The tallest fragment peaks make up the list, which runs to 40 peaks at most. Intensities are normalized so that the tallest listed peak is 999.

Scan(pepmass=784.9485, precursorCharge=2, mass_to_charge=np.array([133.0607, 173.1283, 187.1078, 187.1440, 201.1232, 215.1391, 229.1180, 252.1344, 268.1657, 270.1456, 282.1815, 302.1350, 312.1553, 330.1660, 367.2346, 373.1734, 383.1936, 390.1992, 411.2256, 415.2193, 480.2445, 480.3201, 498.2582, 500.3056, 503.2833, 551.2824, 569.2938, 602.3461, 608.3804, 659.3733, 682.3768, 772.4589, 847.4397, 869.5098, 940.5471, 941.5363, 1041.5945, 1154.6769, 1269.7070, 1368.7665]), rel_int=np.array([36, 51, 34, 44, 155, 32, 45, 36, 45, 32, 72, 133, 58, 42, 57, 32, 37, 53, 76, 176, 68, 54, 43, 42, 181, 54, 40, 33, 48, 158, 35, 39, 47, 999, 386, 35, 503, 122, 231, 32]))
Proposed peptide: LSVDLTAPLGVLQS[+27.9949]K
P(correct): 90%
Elemental formula: C70H121N17O23; Calculated monoisotopic mass: 1567.8821 Da; Explained intensity: 89%; Protein: Myb-binding protein 1A (Mybbp1a, Q7TPV4); Location: 1098-1112; Species: Mus musculus; Residues the ladder does not order: L1-S2, Q13-K15
Peak identities:
* 869.5098 = y8
* 1041.5945 = y10
* 940.5471 = y9
* 1269.7070 = y12
* 503.2833 = y4
* 415.2193 = b4
* 659.3733 = y6
* 201.1232 = b2
* 302.1350 = SVD internal
* 1154.6769 = y11
* 282.1815 = b3-H2O
* 312.1553 = DLT-H2O internal
* 367.2346 = PLGV internal
* 480.3201 = PLGVL internal
* 390.1992 = y3
* 173.1283 = a2
* 608.3804 = PLGVLQ internal
* 268.1657 = PLG internal
* 229.1180 = DL internal
* 187.1440 = LT-CO internal
* 330.1660 = DLT internal
* 772.4589 = y7
* 252.1344 = TAP-H2O internal
* 682.3768 = b7-H2O
* 187.1078 = SV internal
* 602.3461 = y5
* 270.1456 = TAP internal
* 1368.7665 = y13
* 373.1734 = y3-NH3
* 215.1391 = LT internal

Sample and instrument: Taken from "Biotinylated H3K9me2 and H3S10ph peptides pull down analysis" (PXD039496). The biological source of the sample is Mus musculus. The sample: strain: EGFP-SSC cell line; material: spermatogonial stem cell lysate; treatment: H3K9me2 peptide bait; time: 48 h differentiation co-culture; extract: biotin-streptavidin peptide pull-down, on-bead digest. Proteins were subjected to digestion with trypsin. What were the spectra measured on? Orbitrap Fusion Lumos. Note that fragments of known charge are reported as if singly charged.